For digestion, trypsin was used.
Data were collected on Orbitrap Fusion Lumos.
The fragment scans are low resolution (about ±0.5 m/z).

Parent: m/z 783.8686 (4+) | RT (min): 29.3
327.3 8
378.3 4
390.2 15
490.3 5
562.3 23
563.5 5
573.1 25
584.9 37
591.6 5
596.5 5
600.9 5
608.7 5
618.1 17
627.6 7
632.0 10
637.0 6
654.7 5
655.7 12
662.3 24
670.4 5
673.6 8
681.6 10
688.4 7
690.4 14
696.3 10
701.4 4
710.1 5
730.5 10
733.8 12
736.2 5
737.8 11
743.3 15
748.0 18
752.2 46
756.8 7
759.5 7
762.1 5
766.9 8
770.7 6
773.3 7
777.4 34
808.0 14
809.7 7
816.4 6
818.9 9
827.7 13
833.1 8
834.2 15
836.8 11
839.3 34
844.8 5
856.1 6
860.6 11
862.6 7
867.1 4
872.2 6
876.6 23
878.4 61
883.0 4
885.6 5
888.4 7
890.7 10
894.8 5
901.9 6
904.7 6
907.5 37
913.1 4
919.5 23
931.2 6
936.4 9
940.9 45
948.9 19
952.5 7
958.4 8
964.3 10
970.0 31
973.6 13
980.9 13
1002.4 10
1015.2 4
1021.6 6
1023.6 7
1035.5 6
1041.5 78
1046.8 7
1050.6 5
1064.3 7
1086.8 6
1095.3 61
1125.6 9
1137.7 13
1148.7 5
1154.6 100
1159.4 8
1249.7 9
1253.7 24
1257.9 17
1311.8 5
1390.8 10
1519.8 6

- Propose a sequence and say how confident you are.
  AGPSTGM(+15.99)PTKPEQSDLEHVLYTSQGDSQR
Probability correct: 99%

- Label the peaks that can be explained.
  y3	390.2
y5	562.3
y5 isotope	563.5
y6	690.4
y19+++	730.5
y7-H2O	759.5
y7	777.4
b9	816.4
y22+++	839.3
y8	878.4
y24+++	907.5
b18++ or y25+++	940.9
y26+++	970.0
y27+++	1002.4
y9 or b11	1041.5
y19++	1095.3
y10	1154.6
y20++	1159.4
y11	1253.7
y12	1390.8
y13	1519.8

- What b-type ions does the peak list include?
  b9.

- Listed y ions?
  y3, y5, y6, y7, y8, y10, y11, y12, y13, y19, y20, y22, y24, y26 and y27.